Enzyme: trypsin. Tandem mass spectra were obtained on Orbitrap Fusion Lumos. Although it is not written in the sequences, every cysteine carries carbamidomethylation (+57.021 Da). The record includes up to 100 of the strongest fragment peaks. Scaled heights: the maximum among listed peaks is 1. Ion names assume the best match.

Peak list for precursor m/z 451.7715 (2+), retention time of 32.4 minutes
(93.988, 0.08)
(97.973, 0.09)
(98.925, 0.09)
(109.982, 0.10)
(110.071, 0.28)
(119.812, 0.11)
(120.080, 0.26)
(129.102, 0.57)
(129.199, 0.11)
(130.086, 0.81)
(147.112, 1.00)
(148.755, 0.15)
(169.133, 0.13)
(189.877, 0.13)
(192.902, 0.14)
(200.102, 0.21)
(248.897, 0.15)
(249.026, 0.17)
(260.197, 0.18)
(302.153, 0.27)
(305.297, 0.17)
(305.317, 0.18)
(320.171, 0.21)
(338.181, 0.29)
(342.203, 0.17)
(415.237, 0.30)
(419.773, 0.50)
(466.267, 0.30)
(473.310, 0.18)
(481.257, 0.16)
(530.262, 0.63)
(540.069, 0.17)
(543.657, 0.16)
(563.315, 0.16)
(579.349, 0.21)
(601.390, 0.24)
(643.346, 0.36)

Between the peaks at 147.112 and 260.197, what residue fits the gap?
The gap amounts to 113.085; the matching residue is leucine or isoleucine (L/I) at residue mass 113.084.

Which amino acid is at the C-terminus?
It is lysine (K).

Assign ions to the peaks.
129.102,y1-H2O
130.086,y1-NH3
147.112,y1
260.197,y2
302.153,b2
342.203,internal LDI
415.237,b3
530.262,b4
601.390,y5
643.346,b5

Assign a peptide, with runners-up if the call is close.
* (+42.01)-MKLDIIK - probable, 95%

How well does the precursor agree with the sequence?
Against the calculated m/z of 451.7726, the error is -2.5 ppm.

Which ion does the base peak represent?
m/z 147.112 is assigned as y1, that is, the last residue (K), charge 1+.

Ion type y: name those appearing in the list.
y1, y2 and y5.

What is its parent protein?
TonB family protein (Fjoh_0490, A5FMP1), residues 1 to 7; the same sequence is also encoded elsewhere (other genes: 1).